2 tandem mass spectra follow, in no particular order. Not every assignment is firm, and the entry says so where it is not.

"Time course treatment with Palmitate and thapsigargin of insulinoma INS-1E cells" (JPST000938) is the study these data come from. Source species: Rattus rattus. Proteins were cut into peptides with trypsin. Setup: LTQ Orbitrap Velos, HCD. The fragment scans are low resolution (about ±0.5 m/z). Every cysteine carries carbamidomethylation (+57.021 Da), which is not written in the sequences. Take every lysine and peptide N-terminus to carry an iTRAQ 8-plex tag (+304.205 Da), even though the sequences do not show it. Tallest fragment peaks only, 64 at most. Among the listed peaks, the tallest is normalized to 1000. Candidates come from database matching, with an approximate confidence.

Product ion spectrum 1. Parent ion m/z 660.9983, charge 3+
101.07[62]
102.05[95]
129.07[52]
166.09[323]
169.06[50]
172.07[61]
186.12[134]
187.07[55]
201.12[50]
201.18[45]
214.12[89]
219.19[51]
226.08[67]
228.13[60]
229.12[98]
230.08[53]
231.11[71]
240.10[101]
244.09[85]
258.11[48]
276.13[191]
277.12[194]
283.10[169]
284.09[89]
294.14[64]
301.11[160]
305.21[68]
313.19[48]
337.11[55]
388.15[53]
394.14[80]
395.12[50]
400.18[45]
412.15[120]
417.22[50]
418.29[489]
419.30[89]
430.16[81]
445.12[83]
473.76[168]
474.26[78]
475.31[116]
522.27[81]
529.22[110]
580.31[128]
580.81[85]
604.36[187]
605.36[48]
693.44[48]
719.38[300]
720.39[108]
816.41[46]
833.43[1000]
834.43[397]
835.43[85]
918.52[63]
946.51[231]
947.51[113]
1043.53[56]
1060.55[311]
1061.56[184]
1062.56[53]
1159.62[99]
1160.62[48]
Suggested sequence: no peptide assigned

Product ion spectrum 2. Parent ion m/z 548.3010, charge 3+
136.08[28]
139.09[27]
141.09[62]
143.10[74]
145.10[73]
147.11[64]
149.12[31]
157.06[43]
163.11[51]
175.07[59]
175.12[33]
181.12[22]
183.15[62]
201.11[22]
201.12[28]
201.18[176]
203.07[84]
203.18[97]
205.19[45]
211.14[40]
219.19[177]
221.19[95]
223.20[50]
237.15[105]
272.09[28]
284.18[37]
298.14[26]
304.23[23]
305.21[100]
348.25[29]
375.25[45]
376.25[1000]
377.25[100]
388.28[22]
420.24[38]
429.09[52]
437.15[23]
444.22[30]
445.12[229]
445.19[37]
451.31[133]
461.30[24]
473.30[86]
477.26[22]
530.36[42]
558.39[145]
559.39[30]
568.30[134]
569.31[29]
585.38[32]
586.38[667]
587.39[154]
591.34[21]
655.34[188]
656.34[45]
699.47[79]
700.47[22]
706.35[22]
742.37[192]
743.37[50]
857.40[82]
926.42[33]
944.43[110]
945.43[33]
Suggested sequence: ASPPEDSPRRAR
ID confidence: 70%
Peak assignments: y1-H2O = 157.06, y1 = 175.07, a1 = 348.25, b1 = 376.25, b1 isotope = 377.25, b2-H2O = 445.12, b6++ = 451.31, y4 = 558.39, y4 isotope = 559.39, y5 = 655.34, y5 isotope = 656.34, b10++ = 699.47, y6 = 742.37, y6 isotope = 743.37, y7 = 857.40